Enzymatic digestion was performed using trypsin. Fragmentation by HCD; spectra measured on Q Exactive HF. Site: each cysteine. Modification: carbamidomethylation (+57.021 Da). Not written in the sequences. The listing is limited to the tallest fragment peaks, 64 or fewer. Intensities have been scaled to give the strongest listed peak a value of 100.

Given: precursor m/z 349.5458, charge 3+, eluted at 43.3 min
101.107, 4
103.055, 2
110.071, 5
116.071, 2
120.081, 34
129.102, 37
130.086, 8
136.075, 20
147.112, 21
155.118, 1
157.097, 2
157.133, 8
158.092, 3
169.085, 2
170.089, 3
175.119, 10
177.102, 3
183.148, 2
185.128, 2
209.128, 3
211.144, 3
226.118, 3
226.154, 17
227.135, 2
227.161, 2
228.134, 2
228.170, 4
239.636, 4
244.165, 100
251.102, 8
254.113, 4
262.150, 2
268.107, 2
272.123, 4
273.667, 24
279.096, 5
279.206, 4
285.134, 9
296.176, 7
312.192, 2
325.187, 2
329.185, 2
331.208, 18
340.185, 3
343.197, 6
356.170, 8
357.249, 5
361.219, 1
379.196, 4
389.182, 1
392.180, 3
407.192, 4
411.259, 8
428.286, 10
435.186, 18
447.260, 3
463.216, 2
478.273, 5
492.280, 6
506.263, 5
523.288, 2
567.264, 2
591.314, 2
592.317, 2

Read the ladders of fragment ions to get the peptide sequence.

The uncharged mass of the precursor at m/z 349.5458 (3+) is 1045.616 Da.

In the y series, reading runs from the C-terminus and begins at water plus a proton (19.018):
y1 147.112: +128.094 = K
y2 244.165: +97.053 = P
y3 357.249: +113.084 = L/I
y4 428.286: +71.037 = A
What is left from the last y ion to MH+: 618.34 = unidentified residues

b ladder, read from the N-terminal end, beginning with a proton (1.007):
b2 228.170: +227.163 = possibly K + V
b3 343.197: +115.027 = D
b4 506.263: +163.066 = Y

Between the cleavages of b 506.263 and y 428.286, by the precursor mass: 113.08 = L/I

So far the sequence reads [gap 227.163]DYLALPK, with masses in place of the unread parts. Any L could be I.

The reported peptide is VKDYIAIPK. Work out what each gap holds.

227.163 = VK (calculated 227.163)
Its calculated mass is 1045.617 Da, and the precursor gives 1045.616.

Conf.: 0.99
Ions assigned: 101.107: K immonium, 129.102: y1-H2O, 130.086: y1-NH3, 136.075: Y immonium, 147.112: y1, 211.144: b2-NH3, 226.154: y2-H2O, 228.170: b2, 244.165: y2, 325.187: b3-H2O, 343.197: b3, 357.249: y3, 392.180: int(DYI), 407.192: int(KDY), 411.259: y4-NH3, 428.286: y4, 463.216: int(DYIA), 506.263: b4